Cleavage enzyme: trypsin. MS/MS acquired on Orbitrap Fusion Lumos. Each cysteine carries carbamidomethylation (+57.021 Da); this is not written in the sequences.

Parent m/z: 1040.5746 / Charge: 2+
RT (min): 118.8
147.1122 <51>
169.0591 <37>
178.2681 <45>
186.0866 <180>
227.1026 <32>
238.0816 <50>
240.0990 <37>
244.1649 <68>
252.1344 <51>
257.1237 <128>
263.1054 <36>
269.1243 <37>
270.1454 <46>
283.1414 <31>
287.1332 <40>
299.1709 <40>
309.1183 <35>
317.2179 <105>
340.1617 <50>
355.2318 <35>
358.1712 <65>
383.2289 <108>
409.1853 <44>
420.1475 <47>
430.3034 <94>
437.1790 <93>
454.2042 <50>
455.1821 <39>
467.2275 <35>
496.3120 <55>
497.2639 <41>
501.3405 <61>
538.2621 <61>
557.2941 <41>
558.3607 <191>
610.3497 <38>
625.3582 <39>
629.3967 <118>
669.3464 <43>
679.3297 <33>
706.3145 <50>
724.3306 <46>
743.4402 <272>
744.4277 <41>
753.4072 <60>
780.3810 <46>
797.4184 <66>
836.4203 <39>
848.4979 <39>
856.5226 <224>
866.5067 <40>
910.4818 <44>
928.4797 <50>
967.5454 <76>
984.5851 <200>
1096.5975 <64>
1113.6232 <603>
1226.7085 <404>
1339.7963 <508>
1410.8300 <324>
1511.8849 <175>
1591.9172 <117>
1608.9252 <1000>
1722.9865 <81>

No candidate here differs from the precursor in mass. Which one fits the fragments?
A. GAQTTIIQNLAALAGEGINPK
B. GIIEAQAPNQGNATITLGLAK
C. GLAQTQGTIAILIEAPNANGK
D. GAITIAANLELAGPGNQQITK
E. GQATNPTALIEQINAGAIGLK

Candidate E, GQATNPTALIEQINAGAIGLK. Matched b and y ions stand at 5 for A, 2 for B, 1 for C, 1 for D and 19 for E.

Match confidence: 0.99
Annotated peaks: 147.1122 (y1), 169.0591 (b2-NH3), 186.0866 (b2), 240.0990 (b3-NH3), 252.1344 (int(PTA-H2O)), 257.1237 (b3), 269.1243 (int(ATN-H2O)), 270.1454 (int(PTA)), 287.1332 (int(ATN)), 299.1709 (int(INA)), 317.2179 (y3), 340.1617 (b4-H2O), 355.2318 (int(AIGL)), 358.1712 (b4), 383.2289 (int(PTAL)), 430.3034 (y4), 454.2042 (b5-H2O), 496.3120 (int(PTALI)), 501.3405 (y5), 558.3607 (y6), 625.3582 (int(PTALIE)), 629.3967 (y7), 724.3306 (b8-NH3), 743.4402 (y8), 836.4203 (b9-H2O), 856.5226 (y9), 967.5454 (y10-NH3), 984.5851 (y10), 1096.5975 (y11-NH3), 1113.6232 (y11), 1226.7085 (y12), 1339.7963 (y13), 1410.8300 (y14), 1511.8849 (y15), 1591.9172 (y16-NH3), 1608.9252 (y16), 1722.9865 (y17)